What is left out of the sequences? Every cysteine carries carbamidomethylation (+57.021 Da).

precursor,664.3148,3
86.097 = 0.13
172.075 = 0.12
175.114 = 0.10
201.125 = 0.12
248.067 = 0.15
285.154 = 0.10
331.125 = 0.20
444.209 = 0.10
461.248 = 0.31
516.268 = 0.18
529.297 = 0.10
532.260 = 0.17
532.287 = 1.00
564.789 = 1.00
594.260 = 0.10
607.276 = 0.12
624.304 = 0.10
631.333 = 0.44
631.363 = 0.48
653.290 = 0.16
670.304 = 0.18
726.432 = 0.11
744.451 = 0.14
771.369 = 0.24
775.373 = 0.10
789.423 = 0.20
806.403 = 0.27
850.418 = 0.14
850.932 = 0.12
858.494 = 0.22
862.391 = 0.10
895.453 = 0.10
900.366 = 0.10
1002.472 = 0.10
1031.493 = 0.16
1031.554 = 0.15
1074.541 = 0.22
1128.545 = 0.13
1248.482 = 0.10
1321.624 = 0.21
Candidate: GNIDGNVSCSENLVANTAR (0.90)
Mods: only the fixed ones
Calculated monoisotopic mass: 1989.9174 Da
Precursor mass error: +2.6 ppm
Matched intensity: 46%
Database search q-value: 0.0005
From protein: PHD finger protein 3 (PHF3, Q92576)
Organism: Homo sapiens
Precursor neutral mass: 1989.923 Da
Annotation: y4 = 461.248; y5 +A = 532.287; y6 +V = 631.363; y7 +L = 744.451; y8 +N = 858.494; y10 +SE = 1074.541; y12 +SC = 1321.624; b2 +GN = 172.075; b3 +I = 285.154; b7 = 670.304; y7-H2O = 726.432; b7-NH3 = 653.290; b9-NH3 = 900.366; SEN internal = 331.125; SENL internal = 444.209; immonium L/I = 86.097

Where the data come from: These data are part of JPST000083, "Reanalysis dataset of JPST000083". The sample material stems from Homo sapiens. The sample: strain: 414C2 induced pluripotent stem cell line; material: cells. The digesting enzyme was trypsin. Acquired on TripleTOF 5600.